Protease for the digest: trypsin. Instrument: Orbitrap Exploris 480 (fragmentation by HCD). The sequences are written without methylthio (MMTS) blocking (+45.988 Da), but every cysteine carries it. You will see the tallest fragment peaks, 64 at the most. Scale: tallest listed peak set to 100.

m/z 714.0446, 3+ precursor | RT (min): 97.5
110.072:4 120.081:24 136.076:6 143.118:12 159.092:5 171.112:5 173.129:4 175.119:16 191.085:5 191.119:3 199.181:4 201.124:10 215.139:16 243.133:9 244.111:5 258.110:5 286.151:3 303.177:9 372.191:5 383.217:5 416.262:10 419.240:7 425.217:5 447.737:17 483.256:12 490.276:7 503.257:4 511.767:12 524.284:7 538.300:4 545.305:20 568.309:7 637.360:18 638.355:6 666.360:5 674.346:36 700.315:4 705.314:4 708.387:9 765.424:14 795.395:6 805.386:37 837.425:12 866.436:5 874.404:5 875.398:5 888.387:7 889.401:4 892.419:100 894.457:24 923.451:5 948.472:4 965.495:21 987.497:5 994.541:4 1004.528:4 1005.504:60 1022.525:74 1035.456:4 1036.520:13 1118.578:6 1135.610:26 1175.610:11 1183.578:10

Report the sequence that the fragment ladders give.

A neutral mass of 2139.112 Da follows from the precursor at m/z 714.0446 with charge 3+.

For the y series, read from the C-terminus and start from water plus a proton (19.018):
y1 175.119: +156.101 = R
y2 303.177: +128.058 = Q
y3 416.262: +113.085 = L/I
y4 545.305: +129.043 = E
y5 674.346: +129.041 = E
y6 805.386: +131.040 = M
y7 892.419: +87.033 = S
y8 1005.504: +113.085 = L/I
y9 1118.578: +113.074 = L/I
y10 1175.610: +57.032 = G
From the last y ion to the whole peptide (MH+): 964.51 = unidentified residues

The b ladder begins at 1.007 (a proton) and is read from the N-terminus:
b? 524.284: +523.277 = unidentified residues
b? 637.360: +113.076 = L/I
b? 765.424: +128.064 = Q
b? 894.457: +129.033 = E
b? 965.495: +71.038 = A
b? 1022.525: +57.030 = G
b? 1135.610: +113.085 = L/I

Reading, N- to C-terminus: (523.277 Da)LQEAGLLSMEELQR (unresolved stretches are given as masses). Read L as L or I.

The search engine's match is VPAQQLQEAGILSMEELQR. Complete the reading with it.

523.277 = VPAQQ (calculated 523.275)
Peptide mass: 2139.099 Da (calculated).

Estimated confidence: 0.95
Fragment assignments: 143.118 internal GI-CO | 171.112 internal GI | 173.129 internal LS-CO | 175.119 y1 | 201.124 internal LS | 215.139 internal EL-CO | 243.133 internal EL | 258.110 internal QE | 286.151 y2-NH3 | 303.177 y2 | 416.262 y3 | 425.217 internal PAQQ | 503.257 y8++ | 524.284 b5 | 538.300 internal PAQQL | 545.305 y4 | 637.360 b6 | 666.360 internal PAQQLQ | 674.346 y5 | 765.424 b7 | 805.386 y6 | 874.404 y7-H2O | 875.398 y7-NH3 | 892.419 y7 | 894.457 b8 | 948.472 b9-NH3 | 965.495 b9 | 987.497 y8-H2O | 1005.504 y8 | 1022.525 b10 | 1118.578 y9 | 1135.610 b11 | 1175.610 y10